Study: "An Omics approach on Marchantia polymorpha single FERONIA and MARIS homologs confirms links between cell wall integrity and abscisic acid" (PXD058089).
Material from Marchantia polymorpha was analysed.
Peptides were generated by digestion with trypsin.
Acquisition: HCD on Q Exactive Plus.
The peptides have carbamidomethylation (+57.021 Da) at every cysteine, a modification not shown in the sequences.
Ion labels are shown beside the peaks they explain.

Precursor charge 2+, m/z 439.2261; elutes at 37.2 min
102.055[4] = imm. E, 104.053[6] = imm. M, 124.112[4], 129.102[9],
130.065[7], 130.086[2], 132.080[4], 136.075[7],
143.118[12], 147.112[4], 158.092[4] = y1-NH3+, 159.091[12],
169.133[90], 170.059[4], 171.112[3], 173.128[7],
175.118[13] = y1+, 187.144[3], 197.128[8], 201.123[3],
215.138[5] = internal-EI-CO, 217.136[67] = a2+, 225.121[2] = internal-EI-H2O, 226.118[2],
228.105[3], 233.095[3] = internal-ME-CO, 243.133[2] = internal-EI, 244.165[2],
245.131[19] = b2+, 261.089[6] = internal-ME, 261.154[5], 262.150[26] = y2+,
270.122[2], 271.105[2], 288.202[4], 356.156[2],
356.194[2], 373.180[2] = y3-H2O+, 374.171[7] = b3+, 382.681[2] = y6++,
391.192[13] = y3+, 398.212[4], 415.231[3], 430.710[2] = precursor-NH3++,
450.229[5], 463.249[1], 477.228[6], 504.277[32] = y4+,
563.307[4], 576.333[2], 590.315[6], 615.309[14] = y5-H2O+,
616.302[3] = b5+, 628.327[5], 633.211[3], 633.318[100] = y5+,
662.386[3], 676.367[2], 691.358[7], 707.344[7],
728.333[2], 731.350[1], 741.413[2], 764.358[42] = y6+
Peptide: LMEIESR - 99%
Modifications: none | Formula: C36H64N10O13S | Precursor mass error: +0.2 ppm | Explained intensity: 59% | Cleavages seen: 6 of 6 | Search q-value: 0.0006 | Source protein: magnesium chelatase (AXG93_2210s1010, A0A176VWT1) | Stretches of unproven order: none